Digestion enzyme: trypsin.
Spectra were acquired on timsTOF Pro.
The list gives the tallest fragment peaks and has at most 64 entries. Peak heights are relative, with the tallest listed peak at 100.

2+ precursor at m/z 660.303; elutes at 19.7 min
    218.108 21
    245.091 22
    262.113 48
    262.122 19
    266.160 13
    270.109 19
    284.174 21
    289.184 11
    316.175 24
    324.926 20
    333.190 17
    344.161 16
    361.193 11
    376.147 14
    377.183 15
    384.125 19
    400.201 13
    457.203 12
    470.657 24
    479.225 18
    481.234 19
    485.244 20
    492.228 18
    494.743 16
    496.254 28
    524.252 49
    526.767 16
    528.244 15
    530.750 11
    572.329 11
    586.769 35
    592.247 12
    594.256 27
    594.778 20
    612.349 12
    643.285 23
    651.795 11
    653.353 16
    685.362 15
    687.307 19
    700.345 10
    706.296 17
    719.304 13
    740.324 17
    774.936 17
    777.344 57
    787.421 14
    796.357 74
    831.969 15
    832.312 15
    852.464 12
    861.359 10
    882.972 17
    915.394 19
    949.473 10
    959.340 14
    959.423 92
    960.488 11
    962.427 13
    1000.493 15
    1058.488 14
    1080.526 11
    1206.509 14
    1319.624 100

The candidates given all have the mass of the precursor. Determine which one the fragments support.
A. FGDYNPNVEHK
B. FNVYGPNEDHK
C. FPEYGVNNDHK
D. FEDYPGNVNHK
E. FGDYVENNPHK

It's B: FNVYGPNEDHK. In terms of matched b and y ions, the counts are 3 for A, 9 for B, 3 for C, 2 for D and 3 for E.

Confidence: 99%
Labelled peaks:
959.423 y8
796.357 y7
524.252 b4
586.769 y10++
496.254 a4
245.091 b2-NH3
284.174 y2
262.122 b2
333.190 a3
344.161 b3-NH3
528.244 y4
377.183 int NVY
1058.488 y9
266.160 y2-H2O
361.193 b3
651.795 prec-NH3++